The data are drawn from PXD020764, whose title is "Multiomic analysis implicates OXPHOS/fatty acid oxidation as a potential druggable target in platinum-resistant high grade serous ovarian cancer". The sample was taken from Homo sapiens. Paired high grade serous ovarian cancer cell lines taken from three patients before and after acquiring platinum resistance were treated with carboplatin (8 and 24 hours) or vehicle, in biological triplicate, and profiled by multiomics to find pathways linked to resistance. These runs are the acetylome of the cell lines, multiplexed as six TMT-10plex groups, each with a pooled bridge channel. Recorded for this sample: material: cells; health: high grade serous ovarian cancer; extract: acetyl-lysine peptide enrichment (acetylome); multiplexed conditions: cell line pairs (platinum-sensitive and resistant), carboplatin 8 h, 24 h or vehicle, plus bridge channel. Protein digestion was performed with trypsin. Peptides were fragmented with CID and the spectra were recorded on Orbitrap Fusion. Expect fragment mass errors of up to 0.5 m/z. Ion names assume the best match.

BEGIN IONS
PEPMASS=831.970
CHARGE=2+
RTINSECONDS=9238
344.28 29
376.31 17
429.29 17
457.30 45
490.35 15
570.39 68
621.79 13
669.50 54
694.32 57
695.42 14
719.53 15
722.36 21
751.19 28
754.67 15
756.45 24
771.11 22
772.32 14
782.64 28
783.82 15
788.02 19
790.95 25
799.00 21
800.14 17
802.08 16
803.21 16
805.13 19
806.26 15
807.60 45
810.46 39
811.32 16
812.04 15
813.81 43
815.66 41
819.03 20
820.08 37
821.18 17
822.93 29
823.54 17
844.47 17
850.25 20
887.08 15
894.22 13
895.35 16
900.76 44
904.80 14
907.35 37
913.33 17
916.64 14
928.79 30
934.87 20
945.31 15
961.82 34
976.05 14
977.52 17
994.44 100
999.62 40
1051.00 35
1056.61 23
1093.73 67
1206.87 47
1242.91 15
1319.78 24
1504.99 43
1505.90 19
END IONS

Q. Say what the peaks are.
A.
y7: 907.35
y8: 994.44
y9: 1093.73
y10: 1206.87
y11: 1319.78
b1: 344.28
b2: 457.30
b3: 570.39
b4: 669.50
b5: 756.45
b7: 999.62
y8-NH3: 977.52
a2: 429.29
prec-H2O^2: 822.93

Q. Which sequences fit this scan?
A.
  (tmt)-NLLVSGWWGFVR | confident, 98%